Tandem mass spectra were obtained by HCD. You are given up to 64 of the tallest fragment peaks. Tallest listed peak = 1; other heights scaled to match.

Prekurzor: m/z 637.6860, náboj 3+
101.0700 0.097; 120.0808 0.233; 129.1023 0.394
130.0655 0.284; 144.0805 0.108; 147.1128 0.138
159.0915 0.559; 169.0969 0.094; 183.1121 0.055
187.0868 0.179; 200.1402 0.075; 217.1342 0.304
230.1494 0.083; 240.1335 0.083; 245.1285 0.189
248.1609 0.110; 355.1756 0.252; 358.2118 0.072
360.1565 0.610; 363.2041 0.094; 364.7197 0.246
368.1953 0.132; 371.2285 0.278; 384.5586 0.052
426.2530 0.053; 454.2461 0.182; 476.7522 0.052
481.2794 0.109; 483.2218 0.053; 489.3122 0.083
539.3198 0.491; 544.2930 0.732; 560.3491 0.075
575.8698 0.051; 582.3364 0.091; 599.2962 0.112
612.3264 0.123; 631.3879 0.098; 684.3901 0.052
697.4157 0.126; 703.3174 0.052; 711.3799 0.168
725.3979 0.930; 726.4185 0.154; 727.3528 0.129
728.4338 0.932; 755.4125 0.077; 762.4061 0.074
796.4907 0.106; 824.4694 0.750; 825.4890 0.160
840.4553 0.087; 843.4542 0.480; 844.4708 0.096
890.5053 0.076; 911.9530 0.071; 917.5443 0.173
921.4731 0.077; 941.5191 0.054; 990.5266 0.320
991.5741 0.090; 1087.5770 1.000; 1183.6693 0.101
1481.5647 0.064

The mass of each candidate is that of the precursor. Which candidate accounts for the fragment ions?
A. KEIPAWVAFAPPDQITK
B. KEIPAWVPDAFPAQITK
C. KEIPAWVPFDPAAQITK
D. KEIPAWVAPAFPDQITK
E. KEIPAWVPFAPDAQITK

C; KEIPAWVPFDPAAQITK. The counts of b and y ions that match are 10 for A, 12 for B, 15 for C, 10 for D and 13 for E.

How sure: near certain, 99%
Assigned peaks: {"147.11": "y1", "248.16": "y2", "560.35": "y5", "631.39": "y6", "728.43": "y7", "364.72": "y7++", "843.45": "y8", "990.53": "y9", "1087.58": "y10", "544.29": "y10++", "371.23": "b3", "539.32": "b5", "725.40": "b6", "363.20": "b6++", "824.47": "b7", "129.10": "y1-H2O", "762.41": "y14-NH3++", "240.13": "b2-H2O", "230.15": "a2", "169.10": "int PA", "217.13": "int PF-CO", "245.13": "int PF", "355.18": "int PAW", "360.16": "int PFD", "368.20": "int PAAQ", "454.25": "int PAWV", "481.28": "int PAAQI", "101.07": "imm Q", "120.08": "imm F", "159.09": "imm W"}